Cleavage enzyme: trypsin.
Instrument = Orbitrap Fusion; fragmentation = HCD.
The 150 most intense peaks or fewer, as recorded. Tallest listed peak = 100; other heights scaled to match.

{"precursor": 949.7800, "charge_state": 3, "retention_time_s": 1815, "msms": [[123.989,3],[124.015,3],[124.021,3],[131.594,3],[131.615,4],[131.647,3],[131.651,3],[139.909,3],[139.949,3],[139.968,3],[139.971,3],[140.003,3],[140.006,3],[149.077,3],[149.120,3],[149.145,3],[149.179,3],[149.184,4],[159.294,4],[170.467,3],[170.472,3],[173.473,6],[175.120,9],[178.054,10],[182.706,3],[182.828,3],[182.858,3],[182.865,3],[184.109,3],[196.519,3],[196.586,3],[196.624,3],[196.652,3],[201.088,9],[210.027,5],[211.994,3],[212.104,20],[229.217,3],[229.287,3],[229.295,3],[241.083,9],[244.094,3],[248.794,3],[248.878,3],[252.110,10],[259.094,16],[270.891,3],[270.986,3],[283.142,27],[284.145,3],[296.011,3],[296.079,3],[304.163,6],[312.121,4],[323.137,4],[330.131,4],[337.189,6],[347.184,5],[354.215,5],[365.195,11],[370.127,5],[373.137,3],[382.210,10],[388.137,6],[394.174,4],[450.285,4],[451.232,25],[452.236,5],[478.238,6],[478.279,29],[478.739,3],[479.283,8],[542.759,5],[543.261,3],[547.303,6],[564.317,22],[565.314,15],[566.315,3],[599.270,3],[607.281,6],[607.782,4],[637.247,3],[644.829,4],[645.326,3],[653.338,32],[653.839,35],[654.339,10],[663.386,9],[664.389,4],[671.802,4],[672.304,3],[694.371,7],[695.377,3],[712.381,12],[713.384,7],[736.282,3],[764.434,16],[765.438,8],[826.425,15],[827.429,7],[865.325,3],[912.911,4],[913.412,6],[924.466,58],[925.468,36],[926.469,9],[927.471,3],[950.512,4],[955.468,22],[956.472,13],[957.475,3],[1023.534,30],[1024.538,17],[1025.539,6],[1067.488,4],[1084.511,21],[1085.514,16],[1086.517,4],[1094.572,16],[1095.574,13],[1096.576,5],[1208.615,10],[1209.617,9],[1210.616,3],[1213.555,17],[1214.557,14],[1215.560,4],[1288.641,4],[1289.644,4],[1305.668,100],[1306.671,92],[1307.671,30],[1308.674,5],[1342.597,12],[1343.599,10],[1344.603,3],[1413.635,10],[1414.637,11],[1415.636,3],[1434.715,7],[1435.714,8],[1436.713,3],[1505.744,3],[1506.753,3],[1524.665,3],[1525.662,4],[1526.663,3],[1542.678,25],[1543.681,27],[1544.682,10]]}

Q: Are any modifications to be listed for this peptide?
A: Yes. To be listed: carbamidomethylation on C18.

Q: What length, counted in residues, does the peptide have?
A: A total of 24 residues.

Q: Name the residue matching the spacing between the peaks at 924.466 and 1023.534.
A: Difference 99.068, in line with valine (V) (residue mass 99.068).

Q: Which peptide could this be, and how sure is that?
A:
- HNLLSFNEEEEAEPNAVC(+57.02)TVIFER, 99%

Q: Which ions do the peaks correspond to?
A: 175.120 y1, 184.109 internal PN-CO, 201.088 internal EA, 212.104 internal PN, 241.083 internal EE-H2O, 244.094 internal NE, 252.110 b2, 259.094 internal EE, 283.142 internal PNA, 284.145 internal PNA M+1, 304.163 y2, 312.121 internal EEA-H2O, 330.131 internal EEA, 347.184 b3-H2O, 365.195 b3, 370.127 internal EEE-H2O, 373.137 internal NEE, 382.210 internal PNAV, 388.137 internal EEE, 450.285 a4, 451.232 y3, 452.236 y3 M+1, 478.238 b8^2+, 478.279 b4, 478.739 b8^2+ M+1, 479.283 b4 M+1, 542.759 b9^2+, 543.261 b9^2+ M+1, 547.303 b5-H2O, 564.317 y4, 607.281 b10^2+, 607.782 b10^2+ M+1, 644.829 y11-NH3^2+, 645.326 y11-NH3^2+ M+1, 653.338 y11^2+, 653.839 y11^2+ M+1, 654.339 y11^2+ M+2, 663.386 y5, 664.389 y5 M+1, 671.802 b11^2+, 672.304 b11^2+ M+1, 694.371 b6-H2O, 695.377 b6-H2O M+1, 712.381 b6, 713.384 b6 M+1, 764.434 y6, 765.438 y6 M+1, 826.425 b7, 827.429 b7 M+1, 912.911 b16^2+, 913.412 b16^2+ M+1, 924.466 y7, 925.468 y7 M+1, 926.469 y7 M+2, 927.471 a8, 955.468 b8, 956.472 b8 M+1, 957.475 b8 M+2, 1023.534 y8, 1024.538 y8 M+1, 1025.539 y8 M+2, 1067.488 b9-NH3, 1084.511 b9, 1085.514 b9 M+1, 1086.517 b9 M+2, 1094.572 y9, 1095.574 y9 M+1, 1096.576 y9 M+2, 1208.615 y10, 1209.617 y10 M+1, 1210.616 y10 M+2, 1213.555 b10, 1214.557 b10 M+1, 1215.560 b10 M+2, 1288.641 y11-NH3, 1289.644 y11-NH3 M+1, 1305.668 y11, 1306.671 y11 M+1, 1307.671 y11 M+2, 1308.674 y11 M+3, 1342.597 b11, 1343.599 b11 M+1, 1344.603 b11 M+2, 1413.635 b12, 1414.637 b12 M+1, 1415.636 b12 M+2, 1434.715 y12, 1435.714 y12 M+1, 1436.713 y12 M+2, 1505.744 y13, 1506.753 y13 M+1, 1524.665 b13-H2O, 1525.662 b13-NH3, 1526.663 b13-NH3 M+1, 1542.678 b13, 1543.681 b13 M+1, 1544.682 b13 M+2

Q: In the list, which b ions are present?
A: b2, b3, b4, b6, b7, b8, b9, b10, b11, b12, b13 and b16.